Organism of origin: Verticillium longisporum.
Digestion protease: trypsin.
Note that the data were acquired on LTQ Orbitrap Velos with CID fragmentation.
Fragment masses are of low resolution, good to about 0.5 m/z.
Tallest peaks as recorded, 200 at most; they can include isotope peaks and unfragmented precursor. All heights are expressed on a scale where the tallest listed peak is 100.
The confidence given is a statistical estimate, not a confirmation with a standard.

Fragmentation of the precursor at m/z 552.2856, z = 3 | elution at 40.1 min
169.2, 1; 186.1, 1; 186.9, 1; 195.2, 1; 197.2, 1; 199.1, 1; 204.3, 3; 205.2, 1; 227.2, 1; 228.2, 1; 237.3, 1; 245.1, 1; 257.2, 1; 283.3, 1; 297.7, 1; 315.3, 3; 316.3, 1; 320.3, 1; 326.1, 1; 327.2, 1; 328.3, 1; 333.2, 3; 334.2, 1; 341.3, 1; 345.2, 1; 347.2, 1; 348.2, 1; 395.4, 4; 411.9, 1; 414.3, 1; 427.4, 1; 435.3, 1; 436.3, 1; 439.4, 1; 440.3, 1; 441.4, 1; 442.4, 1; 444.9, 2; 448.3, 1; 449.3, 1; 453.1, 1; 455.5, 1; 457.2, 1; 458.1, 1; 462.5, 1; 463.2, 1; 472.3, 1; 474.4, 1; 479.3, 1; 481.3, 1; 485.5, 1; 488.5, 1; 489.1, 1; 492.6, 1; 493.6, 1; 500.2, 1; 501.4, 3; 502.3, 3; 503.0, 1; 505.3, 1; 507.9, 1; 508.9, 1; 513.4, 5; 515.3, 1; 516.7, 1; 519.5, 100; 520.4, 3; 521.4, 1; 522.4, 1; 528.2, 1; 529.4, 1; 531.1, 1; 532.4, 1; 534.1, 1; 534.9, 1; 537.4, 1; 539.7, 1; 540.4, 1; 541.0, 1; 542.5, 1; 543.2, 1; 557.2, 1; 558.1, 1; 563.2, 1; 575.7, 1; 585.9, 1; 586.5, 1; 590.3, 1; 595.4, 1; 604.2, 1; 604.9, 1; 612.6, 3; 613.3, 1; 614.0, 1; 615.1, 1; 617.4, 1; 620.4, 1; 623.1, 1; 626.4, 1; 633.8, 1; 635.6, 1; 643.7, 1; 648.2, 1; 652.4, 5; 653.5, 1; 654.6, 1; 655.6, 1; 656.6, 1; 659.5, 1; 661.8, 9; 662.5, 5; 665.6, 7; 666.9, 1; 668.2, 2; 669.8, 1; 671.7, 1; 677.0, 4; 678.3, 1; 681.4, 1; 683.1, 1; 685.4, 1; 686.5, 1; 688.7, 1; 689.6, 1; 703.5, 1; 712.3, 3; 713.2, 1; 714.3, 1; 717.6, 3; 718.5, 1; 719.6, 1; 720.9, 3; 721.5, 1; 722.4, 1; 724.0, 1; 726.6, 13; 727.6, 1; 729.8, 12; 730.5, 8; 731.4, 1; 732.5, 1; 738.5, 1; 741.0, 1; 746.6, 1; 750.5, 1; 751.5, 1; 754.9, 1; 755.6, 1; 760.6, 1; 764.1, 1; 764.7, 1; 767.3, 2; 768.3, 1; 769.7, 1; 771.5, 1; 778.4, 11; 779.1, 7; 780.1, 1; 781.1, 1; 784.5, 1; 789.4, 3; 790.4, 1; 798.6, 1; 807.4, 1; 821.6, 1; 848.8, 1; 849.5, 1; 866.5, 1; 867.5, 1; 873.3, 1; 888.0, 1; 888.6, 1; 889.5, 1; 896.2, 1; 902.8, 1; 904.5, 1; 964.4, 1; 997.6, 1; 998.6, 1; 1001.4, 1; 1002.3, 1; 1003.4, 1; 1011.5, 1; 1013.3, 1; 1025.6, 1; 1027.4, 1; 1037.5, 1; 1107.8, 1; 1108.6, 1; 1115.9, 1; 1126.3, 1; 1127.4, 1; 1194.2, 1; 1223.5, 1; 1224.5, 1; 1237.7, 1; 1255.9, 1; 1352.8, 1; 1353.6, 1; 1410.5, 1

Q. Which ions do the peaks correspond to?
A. 204.3 -> y_2 +GK | 333.2 -> y_3 +E | 652.4 -> y_6 +GFD | 789.4 -> y_7 +H | 395.4 -> y_7^2 | 501.4 -> y_9^2 +LV | 665.6 -> y_12^2 +TNL | 729.8 -> y_13^2 +E | 778.4 -> y_14^2 +P | 519.5 -> y_14^3 | 502.3 -> b_9^2 | 661.8 -> b_12^2 +GFD | 726.6 -> b_13^2 +E | 315.3 -> y_3-18 | 720.9 -> y_13-18^2 | 717.6 -> b_13-18^2 | 653.5 -> y_6 13C | 790.4 -> y_7 13C

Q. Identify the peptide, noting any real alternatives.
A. VPETNLLVHGFDEGK
Posterior probability: 99%

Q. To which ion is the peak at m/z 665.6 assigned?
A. What appears at m/z 665.6 is y_12^2, namely the last 12 residues (TNLLVHGFDEGK), charge 2+.

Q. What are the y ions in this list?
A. y2, y3, y6, y7, y9, y12, y13 and y14.

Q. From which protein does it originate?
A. Unsaturated rhamnogalacturonyl hydrolase YteR like protein (HYQ45_001467, A0A8I2ZZ37), residues 192 to 206; it is shared, with other genes numbering 3.

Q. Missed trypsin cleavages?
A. There are none.